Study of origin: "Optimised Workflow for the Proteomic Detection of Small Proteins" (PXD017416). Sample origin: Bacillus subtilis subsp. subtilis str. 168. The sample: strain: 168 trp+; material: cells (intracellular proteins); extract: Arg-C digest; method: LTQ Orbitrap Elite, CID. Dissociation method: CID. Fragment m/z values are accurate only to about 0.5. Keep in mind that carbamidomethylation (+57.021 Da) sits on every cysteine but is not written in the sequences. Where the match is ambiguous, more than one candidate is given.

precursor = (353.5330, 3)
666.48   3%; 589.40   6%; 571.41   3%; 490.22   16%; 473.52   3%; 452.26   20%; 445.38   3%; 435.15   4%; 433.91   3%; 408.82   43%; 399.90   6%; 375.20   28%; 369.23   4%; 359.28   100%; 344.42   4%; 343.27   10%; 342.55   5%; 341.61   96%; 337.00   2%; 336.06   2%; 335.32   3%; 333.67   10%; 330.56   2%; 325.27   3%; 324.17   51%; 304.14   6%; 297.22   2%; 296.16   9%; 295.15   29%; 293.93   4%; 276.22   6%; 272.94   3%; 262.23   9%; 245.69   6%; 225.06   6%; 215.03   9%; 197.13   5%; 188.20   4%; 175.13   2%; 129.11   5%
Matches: {"EIVKVDAER": "99%"}
Mods: none | Monoisotopic mass: 1057.5768 Da | Backbone bonds with an ion: 7 of 8 | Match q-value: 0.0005 | Protein's organism: Bacillus subtilis | Peptide ends: one end was not made by the enzyme
Annotation:
175.13  y1
304.14  y2
375.20  y3
490.22  y4
245.69  y4²⁺
589.40  y5
295.15  y5²⁺
359.28  y6²⁺
408.82  y7²⁺
324.17  b3-H2O
452.26  b4-H2O
333.67  b6-H2O²⁺